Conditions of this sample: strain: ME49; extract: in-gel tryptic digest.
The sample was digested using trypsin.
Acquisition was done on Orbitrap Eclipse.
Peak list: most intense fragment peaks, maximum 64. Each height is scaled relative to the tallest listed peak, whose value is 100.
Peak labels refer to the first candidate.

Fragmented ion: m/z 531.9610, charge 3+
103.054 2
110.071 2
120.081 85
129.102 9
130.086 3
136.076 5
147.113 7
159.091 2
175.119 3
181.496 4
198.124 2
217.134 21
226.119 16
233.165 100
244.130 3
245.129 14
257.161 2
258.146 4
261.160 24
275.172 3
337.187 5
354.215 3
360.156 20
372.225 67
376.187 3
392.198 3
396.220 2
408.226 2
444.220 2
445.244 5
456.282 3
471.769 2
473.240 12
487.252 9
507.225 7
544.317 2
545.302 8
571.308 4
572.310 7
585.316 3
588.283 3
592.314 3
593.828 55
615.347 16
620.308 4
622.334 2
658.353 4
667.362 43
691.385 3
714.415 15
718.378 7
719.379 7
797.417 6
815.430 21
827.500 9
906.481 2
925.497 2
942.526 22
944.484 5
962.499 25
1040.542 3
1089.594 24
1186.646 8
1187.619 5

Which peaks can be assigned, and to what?
120.081 -> immonium F, 129.102 -> y1-18, 130.086 -> y1-17, 147.113 -> y1, 198.124 -> internal PQ-28, 217.134 -> internal FP-28, 226.119 -> internal PQ, 233.165 -> a2, 244.130 -> y4^2+, 245.129 -> internal FP, 257.161 -> y2-18, 258.146 -> y2-17, 261.160 -> b2, 275.172 -> y2, 354.215 -> y3-18, 360.156 -> internal PFD, 372.225 -> y3, 376.187 -> internal FDL, 392.198 -> internal FPF, 396.220 -> y10^3+, 408.226 -> b3, 445.244 -> y11^3+, 456.282 -> internal DLVK, 471.769 -> y8^2+, 473.240 -> internal PFDL, 487.252 -> y4, 507.225 -> internal FPFD, 545.302 -> y9^2+, 572.310 -> internal PFDLV, 585.316 -> y10-17^2+, 593.828 -> y10^2+, 615.347 -> y5, 658.353 -> y11-18^2+, 667.362 -> y11^2+, 714.415 -> y6, 827.500 -> y7, 925.497 -> y8-17, 942.526 -> y8, 1089.594 -> y9, 1186.646 -> y10

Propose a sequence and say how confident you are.
FIFPFDLVKDPQK
P(correct): 0.99